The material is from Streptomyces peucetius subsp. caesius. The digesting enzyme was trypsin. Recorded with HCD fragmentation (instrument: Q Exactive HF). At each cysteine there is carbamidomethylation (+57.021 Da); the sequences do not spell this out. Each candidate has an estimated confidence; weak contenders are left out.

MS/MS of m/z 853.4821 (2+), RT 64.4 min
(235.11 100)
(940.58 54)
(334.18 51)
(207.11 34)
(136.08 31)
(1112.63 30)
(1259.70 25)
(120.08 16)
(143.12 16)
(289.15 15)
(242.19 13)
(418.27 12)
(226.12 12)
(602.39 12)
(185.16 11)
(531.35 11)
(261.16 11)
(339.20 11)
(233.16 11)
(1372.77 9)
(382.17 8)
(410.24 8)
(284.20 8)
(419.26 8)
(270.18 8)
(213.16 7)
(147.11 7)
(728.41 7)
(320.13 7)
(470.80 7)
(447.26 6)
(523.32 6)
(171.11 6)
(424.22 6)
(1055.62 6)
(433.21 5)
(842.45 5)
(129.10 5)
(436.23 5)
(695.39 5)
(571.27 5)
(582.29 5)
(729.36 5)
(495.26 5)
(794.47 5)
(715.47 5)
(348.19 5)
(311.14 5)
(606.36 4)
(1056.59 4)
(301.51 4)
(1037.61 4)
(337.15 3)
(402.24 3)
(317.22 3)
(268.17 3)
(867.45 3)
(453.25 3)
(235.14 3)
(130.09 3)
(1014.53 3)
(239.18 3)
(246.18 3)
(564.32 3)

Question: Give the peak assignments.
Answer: 120.08 [imm(F)], 129.10 [y1-H2O+], 130.09 [y1-NH3+], 136.08 [imm(Y)], 143.12 [int AV-CO], 147.11 [y1+], 171.11 [int AV], 185.16 [int VL-CO], 207.11 [a2+], 213.16 [int VL], 226.12 [int PQ], 233.16 [int LF-CO], 235.11 [b2+], 246.18 [y2+], 261.16 [int LF], 284.20 [int AVL], 317.22 [y3+], 320.13 [int FGD], 334.18 [b3+], 339.20 [int PQL], 410.24 [int PQLA], 418.27 [y4+], 419.26 [a4+], 433.21 [int LFGD], 447.26 [b4+], 470.80 [y9++], 523.32 [int PQLAL], 531.35 [y5+], 602.39 [y6+], 715.47 [y7+], 940.58 [y9+], 1037.61 [y10-H2O+], 1112.63 [y11+], 1259.70 [y12+]

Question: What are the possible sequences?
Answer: YAVLFGDPQLALTAVK
Confidence: 0.99

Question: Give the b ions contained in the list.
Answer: b2, b3 and b4.

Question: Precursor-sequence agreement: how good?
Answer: Since the calculated m/z is 853.4798, the error works out to +2.7 ppm.

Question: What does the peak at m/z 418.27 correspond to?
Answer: The annotation at m/z 418.27 is y4+, which stands for the last 4 residues (TAVK), charge 1+.